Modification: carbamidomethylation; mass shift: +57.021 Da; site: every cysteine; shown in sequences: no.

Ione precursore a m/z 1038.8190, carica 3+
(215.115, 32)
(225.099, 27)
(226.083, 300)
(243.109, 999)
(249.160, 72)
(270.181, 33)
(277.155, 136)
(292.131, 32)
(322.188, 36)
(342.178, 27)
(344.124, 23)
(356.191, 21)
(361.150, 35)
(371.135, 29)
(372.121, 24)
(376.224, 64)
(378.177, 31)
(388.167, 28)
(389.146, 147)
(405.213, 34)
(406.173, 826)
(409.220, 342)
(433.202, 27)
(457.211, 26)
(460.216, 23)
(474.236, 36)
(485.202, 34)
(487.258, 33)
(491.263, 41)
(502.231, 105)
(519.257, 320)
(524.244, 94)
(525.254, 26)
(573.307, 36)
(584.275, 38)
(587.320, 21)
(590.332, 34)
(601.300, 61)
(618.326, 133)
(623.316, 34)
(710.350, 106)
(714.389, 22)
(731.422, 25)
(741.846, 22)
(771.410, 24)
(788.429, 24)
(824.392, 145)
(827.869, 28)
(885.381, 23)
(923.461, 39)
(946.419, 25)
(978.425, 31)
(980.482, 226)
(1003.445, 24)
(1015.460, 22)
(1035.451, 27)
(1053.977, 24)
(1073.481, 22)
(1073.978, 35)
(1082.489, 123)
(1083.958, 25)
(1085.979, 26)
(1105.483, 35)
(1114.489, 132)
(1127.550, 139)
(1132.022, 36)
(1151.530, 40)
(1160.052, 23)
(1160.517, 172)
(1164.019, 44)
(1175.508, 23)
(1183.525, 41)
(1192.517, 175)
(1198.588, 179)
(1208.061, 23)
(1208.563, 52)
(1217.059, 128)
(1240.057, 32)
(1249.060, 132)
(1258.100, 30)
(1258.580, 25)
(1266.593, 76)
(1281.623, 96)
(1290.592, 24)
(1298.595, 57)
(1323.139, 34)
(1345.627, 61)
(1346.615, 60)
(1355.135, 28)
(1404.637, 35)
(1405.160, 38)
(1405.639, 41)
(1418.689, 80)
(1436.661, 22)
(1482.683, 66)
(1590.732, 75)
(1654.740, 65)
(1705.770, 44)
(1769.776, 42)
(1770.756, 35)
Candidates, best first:
1. NQYLVLGVGTNWN(deam)GDHM(ox)AFGVNSVDSFR | 98%
Mods: deamidation on N13 and oxidation on M17
Molecular formula: C137H200N38O44S
Precursor error: +1.6 ppm
Intensity explained: 85%
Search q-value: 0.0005
Order taken from the database: N1-Q2, G14-D15, F27-R28
Annotated peaks: b2 243.109; b3 406.173; y3 409.220; b4 519.257; b2-NH3 226.083; y9 980.482; y11 1198.588; y22²⁺ 1192.517; y22-CH4SO²⁺ 1160.517; b3-NH3 389.146; y7 824.392; y10 1127.550; internal-YL 277.155; b5 618.326; y20²⁺ 1114.489; y23²⁺ 1249.060; y23-CH4SO²⁺ 1217.059; y6 710.350; b4-NH3 502.231; y12-CH4SO 1281.623; y4 524.244; y13-CH4SO 1418.689; y15-CH4SO 1590.732; internal-YL-CO 249.160; y13 1482.683; y15 1654.740; internal-YLV 376.224; y12 1345.627; b5-NH3 601.300; y25-NH3²⁺ 1346.615; y24²⁺ 1298.595; y16-CH4SO 1705.770; y21²⁺ 1164.019; y16 1769.776; a4 491.263; y22-H2O²⁺ 1183.525; y8 923.461; y2 322.188; y20-H2O²⁺ 1105.483; a5 590.332; y5 623.316; internal-QYL 405.213; y25-CH4SO²⁺ 1323.139; internal-VLG 270.181; y23-H2O²⁺ 1240.057; internal-QY 292.131; a2 215.115; a3 378.177; y17²⁺ 978.425; b3-H2O 388.167; y25²⁺ 1355.135; y15²⁺ 827.869; y18²⁺ 1035.451; b2-H2O 225.099; y19²⁺ 1085.979; b6 731.422; y17-CH4SO²⁺ 946.419; b7-NH3 771.410; y18-CH4SO²⁺ 1003.445; b7 788.429; y16²⁺ 885.381; b6-NH3 714.389; y26²⁺ 1436.661; y13²⁺ 741.846

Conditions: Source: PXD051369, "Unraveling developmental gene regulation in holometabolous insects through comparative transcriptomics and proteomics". The sample was obtained from Bombyx mori. Experimental condition: material: whole animal; time: egg, freshly laid (white); stage: egg. The proteins underwent trypsin digestion. The instrument in this experiment was Orbitrap Exploris 480; ions were fragmented by HCD.